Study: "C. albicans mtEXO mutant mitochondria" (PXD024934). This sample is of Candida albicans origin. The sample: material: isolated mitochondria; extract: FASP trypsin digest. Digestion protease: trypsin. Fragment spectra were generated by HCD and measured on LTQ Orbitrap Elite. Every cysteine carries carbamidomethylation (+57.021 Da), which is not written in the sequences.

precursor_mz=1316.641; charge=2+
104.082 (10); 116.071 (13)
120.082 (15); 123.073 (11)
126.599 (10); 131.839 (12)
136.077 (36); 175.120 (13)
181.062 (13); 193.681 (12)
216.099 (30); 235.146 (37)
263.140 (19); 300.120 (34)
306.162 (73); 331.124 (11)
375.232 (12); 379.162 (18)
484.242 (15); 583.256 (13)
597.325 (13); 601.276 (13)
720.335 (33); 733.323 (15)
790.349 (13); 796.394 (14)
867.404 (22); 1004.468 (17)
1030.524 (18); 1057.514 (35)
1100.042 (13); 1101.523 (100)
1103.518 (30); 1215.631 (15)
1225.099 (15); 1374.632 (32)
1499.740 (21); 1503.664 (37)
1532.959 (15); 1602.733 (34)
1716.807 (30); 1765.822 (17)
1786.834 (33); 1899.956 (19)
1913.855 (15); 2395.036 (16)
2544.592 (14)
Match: YVGNPSDIALVECLPHFGLEDMR - secure, 99%
Modifications: only the fixed ones; Theoretical neutral mass: 2631.2461 Da; Matched intensity: 56%; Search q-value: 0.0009; Protein match: Calcium-transporting ATPase (PMR1, A0A1D8PQK6); Taxon: Candida albicans; Observed mass: 2631.267 Da; Order taken from the database: Y1-V2, G3-N4, P5-D7, I8-L10, C13-L14, G18-D21
Peak annotations: 120.082 [imm F]; 136.077 [imm Y]; 175.120 [y1]; 235.146 [a2]; 263.140 [b2]; 300.120 [internal-PSD]; 306.162 [y2]; 484.242 [internal-PSDIA]; 597.325 [internal-PSDIAL]; 720.335 [y6]; 733.323 [b7]; 867.404 [y7]; 1004.468 [y8]; 1030.524 [b10]; 1100.042 [y19²⁺]; 1101.523 [y9]; 1374.632 [y11]; 1503.664 [y12]; 1602.733 [y13]; 1899.956 [y16]